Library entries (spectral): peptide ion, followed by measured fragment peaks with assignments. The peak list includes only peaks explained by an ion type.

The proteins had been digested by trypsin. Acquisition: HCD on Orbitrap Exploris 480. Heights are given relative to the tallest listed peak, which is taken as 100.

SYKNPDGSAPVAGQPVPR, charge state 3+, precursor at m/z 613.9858
101.07=7.8 = immonium Q;
136.08=8.2 = immonium Y;
169.13=44.4 = int. PV-CO;
175.12=5.5 = y1;
197.13=27.3 = int. PV;
213.09=5.6 = int. PD;
223.11=20.0 = a2;
251.10=5.9 = b2;
255.15=6.8 = y2-NH3;
268.17=14.0 = int. APV;
272.17=17.9 = y2;
416.19=6.3 = b8-H2O 2+;
416.68=5.7 = b8-NH3 2+;
451.71=5.3 = b9-H2O 2+;
453.25=10.1 = int. PVAGQ;
460.77=50.8 = y9 2+;
468.30=87.8 = y4;
493.24=11.6 = b4;
500.73=5.8 = b10-NH3 2+;
509.24=8.0 = b10 2+;
596.35=10.2 = y5;
653.38=68.2 = y6;
705.33=5.3 = b6;
724.41=100.0 = y7;
823.48=31.4 = y8;
831.37=7.8 = b8-H2O;
832.36=7.1 = b8-NH3;
849.38=8.0 = b8;
902.40=11.4 = b9-H2O;
903.39=11.5 = b9-NH3;
920.53=55.2 = y9
Posterior probability: 99%

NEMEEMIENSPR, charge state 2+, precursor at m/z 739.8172
102.06=8.2 = immonium E;
104.05=18.5 = immonium M;
216.10=43.4 = a2;
226.08=16.5 = b2-H2O;
233.10=5.9 = int. EM-CO;
244.09=87.0 = b2;
259.09=6.0 = int. EE;
261.09=14.2 = int. EM;
272.17=14.8 = y2;
358.11=6.5 = b3-NH3;
359.20=14.8 = y3;
372.12=5.4 = int. EME-H2O;
375.13=35.6 = b3;
390.13=18.9 = int. EME;
473.25=24.0 = y4;
487.15=5.2 = b4-NH3;
504.18=15.3 = b4;
585.26=6.7 = y5-NH3;
602.29=67.3 = y5;
633.22=13.0 = b5;
715.37=61.7 = y6;
764.26=6.8 = b6;
846.42=68.7 = y7;
957.45=9.8 = y8-H2O;
958.44=7.6 = y8-NH3;
975.46=83.3 = y8;
1086.49=11.3 = y9-H2O;
1104.50=100.0 = y9;
1235.54=83.7 = y10
Posterior probability: 99%

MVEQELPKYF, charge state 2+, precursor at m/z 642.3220
102.06=11.5 = immonium E;
104.05=17.4 = immonium M;
120.08=20.6 = immonium F;
136.08=26.6 = immonium Y;
166.09=15.7 = y1;
203.12=99.7 = a2;
226.16=57.7 = int. PK;
231.12=37.2 = b2;
329.15=22.1 = y2;
360.16=13.1 = b3;
389.22=21.8 = int. PKY;
457.24=11.4 = y3;
554.30=100.0 = y4;
617.26=9.9 = b5;
667.38=16.0 = y5;
796.43=13.0 = y6;
907.46=11.5 = y7-NH3;
1053.52=34.8 = y8
Posterior probability: 99%

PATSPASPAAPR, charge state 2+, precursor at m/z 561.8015
112.09=16.9 = immonium R-NH3;
141.10=20.9 = a2;
169.10=43.7 = b2;
175.12=82.3 = y1;
270.15=17.9 = b3;
357.18=12.7 = b4;
511.30=22.2 = y5;
552.80=14.2 = prec-H2O 2+;
766.42=100.0 = y8;
853.46=30.9 = y9;
954.50=32.1 = y10;
1025.54=14.2 = y11
Posterior probability: 99%

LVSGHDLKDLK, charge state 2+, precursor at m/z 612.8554
101.11=8.8 = immonium K;
110.07=27.7 = immonium H;
129.10=100.0 = y1-H2O;
130.09=22.1 = y1-NH3;
147.11=37.3 = y1;
185.17=77.0 = a2;
213.16=31.6 = b2;
260.20=76.1 = y2;
375.23=10.6 = y3;
397.15=9.9 = int. SGHD;
463.26=11.6 = y8 2+;
497.77=10.6 = y9-H2O 2+;
506.78=85.9 = y9 2+;
556.31=40.6 = y10 2+;
603.85=23.6 = prec-H2O 2+;
609.31=17.0 = b6;
616.41=13.2 = y5;
722.39=14.6 = b7;
731.43=17.4 = y6;
868.50=10.0 = y7;
925.52=14.2 = y8;
947.50=21.6 = b9-H2O;
965.51=41.8 = b9;
1012.55=92.0 = y9
Posterior probability: 99%